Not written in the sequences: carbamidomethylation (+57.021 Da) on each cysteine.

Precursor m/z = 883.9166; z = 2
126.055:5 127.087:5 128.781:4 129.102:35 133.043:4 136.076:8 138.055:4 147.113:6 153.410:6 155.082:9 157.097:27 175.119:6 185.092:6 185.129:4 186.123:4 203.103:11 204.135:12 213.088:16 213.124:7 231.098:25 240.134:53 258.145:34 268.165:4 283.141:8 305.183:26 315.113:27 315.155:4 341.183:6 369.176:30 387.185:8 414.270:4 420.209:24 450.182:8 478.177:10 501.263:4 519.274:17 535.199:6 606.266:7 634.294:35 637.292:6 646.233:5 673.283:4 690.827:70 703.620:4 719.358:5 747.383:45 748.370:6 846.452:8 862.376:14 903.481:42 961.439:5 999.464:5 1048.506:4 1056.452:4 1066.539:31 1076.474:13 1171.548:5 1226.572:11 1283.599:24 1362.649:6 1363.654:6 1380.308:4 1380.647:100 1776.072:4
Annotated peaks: y_1 +K 147.113, y_2 +G 204.135, y_3 +T 305.183, y_4 +D 420.209, y_5 +V 519.274, y_6 +D 634.294, y_7 +I 747.383, y_8 +V 846.452, y_9 +G 903.481, y_10 +Y 1066.539, y_11 +C 1226.572, y_12 +G 1283.599, y_13 +P 1380.647, y_13++ 690.827, b_2 +GV 157.097, b_3 +T 258.145, b_4 +E 387.185, y_2-H2O 186.123, y_5-H2O 501.263, y_13-H2O 1362.649, b_3-H2O 240.134, b_4-H2O 369.176, a_2 129.102, int(PG-CO) 127.087, int(PG) 155.082, int(TE-CO) 203.103, int(TE-H2O) 213.088, int(TE) 231.098, int(PGC) 315.113, int(PGCY) 478.177, int(PGCYG) 535.199, C(cam) immonium 133.043, Y immonium 136.076, y_13-H2O isotope 1363.654
Peptide: GVTEPGCYGVIDVDTGK (confidence 0.99)
Modifications: only the fixed ones | Calculated mass: 1765.8193 Da | Precursor mass error: -0.3 ppm | Bonds covered: 15 of 16 | From protein: Xaa-Pro dipeptidase (PEPD, P12955) | Residues: 76-92 | Organism: Homo sapiens | Observed mass: 1765.819 Da | Termini: one end was not made by the enzyme

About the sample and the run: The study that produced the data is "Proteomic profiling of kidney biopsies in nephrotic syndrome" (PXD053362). Sample origin: Homo sapiens. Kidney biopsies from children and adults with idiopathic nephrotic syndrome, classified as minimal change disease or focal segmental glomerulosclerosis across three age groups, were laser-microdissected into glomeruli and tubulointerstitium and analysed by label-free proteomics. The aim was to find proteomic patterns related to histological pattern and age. The sample: material: laser-microdissected kidney biopsy tissue (FFPE); clinical group: idiopathic nephrotic syndrome. Enzyme: trypsin. The instrument was Orbitrap Exploris 480, and the fragmentation method was HCD.